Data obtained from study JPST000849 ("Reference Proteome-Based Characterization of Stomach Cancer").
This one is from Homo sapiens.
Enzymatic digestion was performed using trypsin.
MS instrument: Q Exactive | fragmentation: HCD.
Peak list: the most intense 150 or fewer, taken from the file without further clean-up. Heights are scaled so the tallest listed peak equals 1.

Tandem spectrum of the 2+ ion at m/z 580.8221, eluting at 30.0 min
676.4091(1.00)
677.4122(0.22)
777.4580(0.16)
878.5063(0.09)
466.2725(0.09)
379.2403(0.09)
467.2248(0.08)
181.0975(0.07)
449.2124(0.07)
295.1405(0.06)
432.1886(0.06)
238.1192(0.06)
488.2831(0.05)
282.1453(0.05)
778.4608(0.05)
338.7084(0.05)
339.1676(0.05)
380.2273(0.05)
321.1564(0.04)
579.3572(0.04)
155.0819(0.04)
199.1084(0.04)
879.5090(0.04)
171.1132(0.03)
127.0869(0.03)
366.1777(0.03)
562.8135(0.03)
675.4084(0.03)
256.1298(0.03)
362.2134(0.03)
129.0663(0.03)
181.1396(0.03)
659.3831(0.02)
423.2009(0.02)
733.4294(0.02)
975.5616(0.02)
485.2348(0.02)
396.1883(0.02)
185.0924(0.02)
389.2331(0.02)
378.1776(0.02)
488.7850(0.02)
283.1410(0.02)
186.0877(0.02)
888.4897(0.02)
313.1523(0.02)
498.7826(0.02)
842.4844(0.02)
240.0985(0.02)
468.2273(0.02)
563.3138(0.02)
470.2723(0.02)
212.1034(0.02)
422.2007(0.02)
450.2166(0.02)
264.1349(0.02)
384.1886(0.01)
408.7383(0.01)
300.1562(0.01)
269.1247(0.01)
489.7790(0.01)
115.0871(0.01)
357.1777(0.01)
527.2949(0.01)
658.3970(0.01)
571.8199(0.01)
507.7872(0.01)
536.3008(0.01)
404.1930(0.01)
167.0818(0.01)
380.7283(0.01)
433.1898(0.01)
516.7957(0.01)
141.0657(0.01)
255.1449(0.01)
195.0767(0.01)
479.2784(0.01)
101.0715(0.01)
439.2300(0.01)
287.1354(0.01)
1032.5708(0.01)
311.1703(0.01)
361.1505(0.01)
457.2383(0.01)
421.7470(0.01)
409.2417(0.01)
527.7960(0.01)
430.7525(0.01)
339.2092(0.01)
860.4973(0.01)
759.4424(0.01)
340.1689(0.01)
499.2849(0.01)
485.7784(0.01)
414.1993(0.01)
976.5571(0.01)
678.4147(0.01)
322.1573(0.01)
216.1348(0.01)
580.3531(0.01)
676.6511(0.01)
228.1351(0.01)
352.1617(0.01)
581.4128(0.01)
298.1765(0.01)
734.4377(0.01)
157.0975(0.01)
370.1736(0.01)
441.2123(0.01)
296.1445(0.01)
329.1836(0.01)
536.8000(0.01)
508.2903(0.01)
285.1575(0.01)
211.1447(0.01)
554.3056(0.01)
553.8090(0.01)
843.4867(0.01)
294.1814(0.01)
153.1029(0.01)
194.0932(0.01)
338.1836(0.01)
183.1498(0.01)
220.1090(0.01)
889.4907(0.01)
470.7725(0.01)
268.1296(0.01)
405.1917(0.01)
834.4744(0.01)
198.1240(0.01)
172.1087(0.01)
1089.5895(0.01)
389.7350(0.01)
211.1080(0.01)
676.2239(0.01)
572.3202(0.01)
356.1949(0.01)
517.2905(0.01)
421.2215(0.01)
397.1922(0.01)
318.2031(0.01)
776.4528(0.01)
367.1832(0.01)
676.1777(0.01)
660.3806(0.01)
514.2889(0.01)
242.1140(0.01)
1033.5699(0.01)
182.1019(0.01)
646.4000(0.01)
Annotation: 101.07 a2, 127.09 int(GP-CO), 129.07 b2, 155.08 int(GP), 157.10 int(SP-CO), 167.08 int(SP-H2O), 171.11 int(PT-CO), 181.10 int(PT-H2O), 181.14 y1, 182.10 int(PT-H2O) isotope, 183.15 int(PL-CO), 185.09 int(SP), 186.09 b3, 199.11 int(PT), 211.14 int(PL), 212.10 int(GGP), 238.12 int(GPT-H2O), 255.14 a4, 256.13 int(GPT), 282.15 int(PTT-H2O), 283.14 b4, 298.18 int(PLS), 300.16 int(PTT), 313.15 int(GGPT), 338.71 y6++, 339.21 y6++ isotope, 356.19 a5, 357.18 int(GPTT), 362.21 y3-NH3, 366.18 b5-H2O, 367.18 b5-H2O isotope, 379.24 y3, 380.23 y7-H2O++, 380.73 y7-H2O++ isotope, 384.19 b5, 389.23 y7++, 389.74 y7++ isotope, 430.75 y8-H2O++, 457.24 a6, 466.27 y4, 467.22 b6-H2O, 468.23 b6-H2O isotope, 479.28 y9-H2O++, 485.23 b6, 488.28 y9++, 488.79 y9++ isotope, 507.79 y10-H2O++, 508.29 y10-H2O++ isotope, 516.80 y10++, 536.30 y11-H2O++, 536.80 y11-H2O++ isotope, 571.82 prec-H2O++, 572.32 prec-H2O++ isotope, 658.40 y6-H2O, 659.38 y6-NH3, 660.38 y6-NH3 isotope, 676.41 y6, 677.41 y6 isotope, 678.41 y6 2nd isotope, 759.44 y7-H2O, 777.46 y7, 778.46 y7 isotope, 860.50 y8-H2O, 878.51 y8, 879.51 y8 isotope, 975.56 y9, 976.56 y9 isotope, 1032.57 y10, 1033.57 y10 isotope
Suggested sequence: AGGPTTPLSPTR[+6.0201]
Chance of being right: 99%
Cleavages seen: 8 of 11; From protein: Lamin-B1 (LMNB1, P20700); Residues the ladder does not order: A1-G2, P7-L8, P10-T11